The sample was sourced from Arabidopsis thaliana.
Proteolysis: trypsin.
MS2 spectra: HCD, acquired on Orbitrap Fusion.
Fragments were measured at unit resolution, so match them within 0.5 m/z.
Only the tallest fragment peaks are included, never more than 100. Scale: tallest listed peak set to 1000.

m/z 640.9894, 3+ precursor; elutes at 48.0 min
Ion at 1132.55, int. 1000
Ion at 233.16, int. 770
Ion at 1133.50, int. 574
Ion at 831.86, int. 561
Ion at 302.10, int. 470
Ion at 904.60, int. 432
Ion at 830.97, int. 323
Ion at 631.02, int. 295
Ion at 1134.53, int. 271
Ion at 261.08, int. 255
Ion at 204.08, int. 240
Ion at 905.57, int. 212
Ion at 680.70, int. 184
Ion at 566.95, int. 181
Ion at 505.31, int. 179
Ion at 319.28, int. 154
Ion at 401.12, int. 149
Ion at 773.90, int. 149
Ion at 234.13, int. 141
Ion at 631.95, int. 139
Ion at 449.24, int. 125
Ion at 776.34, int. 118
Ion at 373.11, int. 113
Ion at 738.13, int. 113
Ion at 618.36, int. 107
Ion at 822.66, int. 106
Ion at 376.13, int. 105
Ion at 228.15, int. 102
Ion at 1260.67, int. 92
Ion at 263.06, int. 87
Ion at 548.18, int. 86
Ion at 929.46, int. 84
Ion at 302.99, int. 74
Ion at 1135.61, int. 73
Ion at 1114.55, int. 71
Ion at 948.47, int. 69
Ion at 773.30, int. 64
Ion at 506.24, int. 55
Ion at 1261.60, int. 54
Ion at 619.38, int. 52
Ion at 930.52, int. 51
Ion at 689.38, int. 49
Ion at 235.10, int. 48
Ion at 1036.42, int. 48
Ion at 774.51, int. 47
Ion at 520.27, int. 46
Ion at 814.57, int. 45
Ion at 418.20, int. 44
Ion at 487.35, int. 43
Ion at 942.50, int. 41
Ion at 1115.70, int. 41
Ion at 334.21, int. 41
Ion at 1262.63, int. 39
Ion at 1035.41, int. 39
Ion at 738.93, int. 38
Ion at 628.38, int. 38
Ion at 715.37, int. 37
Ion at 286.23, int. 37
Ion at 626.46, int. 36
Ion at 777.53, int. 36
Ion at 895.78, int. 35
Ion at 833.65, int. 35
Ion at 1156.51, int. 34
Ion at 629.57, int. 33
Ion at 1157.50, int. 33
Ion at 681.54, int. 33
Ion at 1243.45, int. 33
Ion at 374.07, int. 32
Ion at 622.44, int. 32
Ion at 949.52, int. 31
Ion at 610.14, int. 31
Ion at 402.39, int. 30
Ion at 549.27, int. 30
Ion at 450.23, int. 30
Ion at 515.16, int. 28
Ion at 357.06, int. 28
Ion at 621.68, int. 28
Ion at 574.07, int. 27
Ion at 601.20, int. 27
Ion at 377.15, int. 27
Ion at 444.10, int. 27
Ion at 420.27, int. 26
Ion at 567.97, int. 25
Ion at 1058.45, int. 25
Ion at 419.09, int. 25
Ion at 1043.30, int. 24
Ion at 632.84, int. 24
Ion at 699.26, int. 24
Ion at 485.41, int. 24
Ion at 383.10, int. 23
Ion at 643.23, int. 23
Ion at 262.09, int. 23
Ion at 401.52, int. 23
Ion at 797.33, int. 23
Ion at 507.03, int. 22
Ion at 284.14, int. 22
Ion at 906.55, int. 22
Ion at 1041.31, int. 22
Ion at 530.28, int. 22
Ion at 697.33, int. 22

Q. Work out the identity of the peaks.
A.
204.08  y2
233.16  a2
261.08  b2
302.10  y3-NH3
319.28  y3
376.13  b3
377.15  b3 13C
401.12  y4-NH3
418.20  y4
505.31  y5
506.24  y5 13C
566.95  y12++
618.36  y6
619.38  y6 13C
631.02  y13++
680.70  y14++
689.38  y7
738.13  y15++
776.34  y8
777.53  y8 13C
830.97  y17++
904.60  y18++
948.47  y10
949.52  y10 13C
1035.41  y11
1132.55  y12
1133.50  y12 13C
1260.67  y13
1261.60  y13 13C

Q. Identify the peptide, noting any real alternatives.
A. IFDADVKPSGDSALSVDGK - very strong, 99%

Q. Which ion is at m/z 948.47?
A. The signal at m/z 948.47 corresponds to y10, namely the last 10 residues (GDSALSVDGK), charge 1+.